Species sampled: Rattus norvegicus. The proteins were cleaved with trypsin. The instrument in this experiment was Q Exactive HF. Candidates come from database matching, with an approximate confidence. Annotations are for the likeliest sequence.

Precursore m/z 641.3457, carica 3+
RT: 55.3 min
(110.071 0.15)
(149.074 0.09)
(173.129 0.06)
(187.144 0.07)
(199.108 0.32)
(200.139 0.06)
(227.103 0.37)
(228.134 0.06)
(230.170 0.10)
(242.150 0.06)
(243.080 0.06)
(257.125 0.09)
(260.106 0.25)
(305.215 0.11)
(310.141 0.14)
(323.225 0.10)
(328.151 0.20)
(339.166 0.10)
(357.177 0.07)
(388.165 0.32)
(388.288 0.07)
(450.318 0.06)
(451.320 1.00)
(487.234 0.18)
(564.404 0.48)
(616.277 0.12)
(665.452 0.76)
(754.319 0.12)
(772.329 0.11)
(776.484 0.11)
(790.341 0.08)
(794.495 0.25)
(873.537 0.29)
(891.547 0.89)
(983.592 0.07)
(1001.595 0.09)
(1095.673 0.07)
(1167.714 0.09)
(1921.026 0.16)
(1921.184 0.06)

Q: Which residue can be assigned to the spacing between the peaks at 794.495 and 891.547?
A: Peak-to-peak difference 97.052; matches proline (P), residue mass 97.053.

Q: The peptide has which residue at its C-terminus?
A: K, lysine.

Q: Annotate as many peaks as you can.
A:
199.108  PE-CO internal
200.139  QV-CO internal
227.103  PE internal
228.134  QV internal
242.150  LQ internal
243.080  b2-NH3
257.125  QQ internal
260.106  b2
305.215  intact tag
310.141  PET-H2O internal
328.151  PET internal
339.166  QVE-H2O internal
357.177  QVE internal
388.165  b3
451.320  y1
487.234  b4
564.404  y2
616.277  b5
665.452  y3
772.329  b7-H2O
776.484  y4-H2O
790.341  b7
794.495  y4
873.537  y5-H2O
891.547  y5
1001.595  y6-H2O

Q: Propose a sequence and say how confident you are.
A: MQQVESSLQPETLK[TMTpro]
Confidence: 99%
Other possibilities: none